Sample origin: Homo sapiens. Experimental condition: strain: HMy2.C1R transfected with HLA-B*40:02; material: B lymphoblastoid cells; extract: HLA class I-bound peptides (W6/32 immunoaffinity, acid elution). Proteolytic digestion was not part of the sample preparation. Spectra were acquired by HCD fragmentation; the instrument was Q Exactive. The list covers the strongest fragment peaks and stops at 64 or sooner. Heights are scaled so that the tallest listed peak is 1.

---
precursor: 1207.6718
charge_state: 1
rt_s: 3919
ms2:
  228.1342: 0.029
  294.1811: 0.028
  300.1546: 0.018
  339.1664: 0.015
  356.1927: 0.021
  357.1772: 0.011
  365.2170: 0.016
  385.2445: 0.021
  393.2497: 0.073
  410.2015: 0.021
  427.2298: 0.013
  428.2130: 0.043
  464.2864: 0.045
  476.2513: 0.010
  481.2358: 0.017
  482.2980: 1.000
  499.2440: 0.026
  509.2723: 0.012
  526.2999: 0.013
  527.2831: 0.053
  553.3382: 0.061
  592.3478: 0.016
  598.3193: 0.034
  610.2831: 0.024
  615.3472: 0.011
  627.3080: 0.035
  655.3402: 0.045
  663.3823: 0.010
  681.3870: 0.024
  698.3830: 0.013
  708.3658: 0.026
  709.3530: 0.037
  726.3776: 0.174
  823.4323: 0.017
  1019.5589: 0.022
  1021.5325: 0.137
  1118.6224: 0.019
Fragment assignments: y4 at 385.2445, y5 +P at 482.2980, y6 +A at 553.3382, y7 +Q at 681.3870, b3 +AEV at 300.1546, b4 +Q at 428.2130, b5 +V at 527.2831, b6 +Q at 655.3402, b7 +A at 726.3776, b8 +P at 823.4323, b10 +PV at 1019.5589, b11 +V at 1118.6224, b7-18 at 708.3658, b7-17 at 709.3530, a7 at 698.3830, int VQ at 228.1342, int PPV at 294.1811, int EVQ-18 at 339.1664, int QVQ at 356.1927, int EVQ at 357.1772, int APPV at 365.2170, int PPVV at 393.2497, int QVQA at 427.2298
Rank 1: AEVQVQAPPVVA, probability 0.99
Monoisotopic mass: 1206.6608 Da | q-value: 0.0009 | From protein: Mitochondrial inner membrane protein OXA1L (OXA1L, Q15070) | Protein's organism: Homo sapiens | Precursor neutral mass: 1206.665 Da | Order not shown by the fragments: A1-V3, P9-V10